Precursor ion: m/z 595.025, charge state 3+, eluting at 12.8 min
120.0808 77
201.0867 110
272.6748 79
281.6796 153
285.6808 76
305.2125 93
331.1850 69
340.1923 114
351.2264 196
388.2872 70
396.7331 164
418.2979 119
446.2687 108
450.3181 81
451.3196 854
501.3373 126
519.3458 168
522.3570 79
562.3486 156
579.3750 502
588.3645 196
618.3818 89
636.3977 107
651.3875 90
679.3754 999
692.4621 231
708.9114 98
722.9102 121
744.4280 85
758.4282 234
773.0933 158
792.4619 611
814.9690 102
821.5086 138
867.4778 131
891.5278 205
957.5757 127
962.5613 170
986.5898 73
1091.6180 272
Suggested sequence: (+304.21)-LTC(+57.02)LVAELQK(+304.21)
Estimated probability: 0.99
Chemical formula: C67[13C]14H141N15[15N]4O22S; Calculated mass: 1782.0570 Da; Explained intensity: 65%; Neutral mass: 1782.053 Da
Annotation: 201.0867 -> AE internal, 281.6796 -> y2-NH3^2, 305.2125 -> cleaved tag, 418.2979 -> b1, 451.3196 -> y1, 501.3373 -> b2-H2O, 519.3458 -> b2, 562.3486 -> y2-NH3, 579.3750 -> y2, 651.3875 -> a3, 679.3754 -> b3, 692.4621 -> y3, 792.4619 -> b4, 821.5086 -> y4, 891.5278 -> b5, 962.5613 -> b6, 1091.6180 -> b7

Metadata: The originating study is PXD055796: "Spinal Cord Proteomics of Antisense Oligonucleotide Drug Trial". The sample analysed here came from Homo sapiens. Post-mortem spinal cord tissue from C9orf72 ALS patients treated with the antisense oligonucleotide BIIB078, untreated C9orf72 ALS cases and controls was profiled by global proteomics to assess target engagement and proteome changes. Samples were TMT-multiplexed in two batches, each fractionated offline by high-pH reversed-phase chromatography. Sample conditions: run type: fraction series; material: spinal cord tissue; extract: high-pH reversed-phase peptide fraction; fraction: 23. Protease used: trypsin. Instrument = Orbitrap Astral; fragmentation = HCD.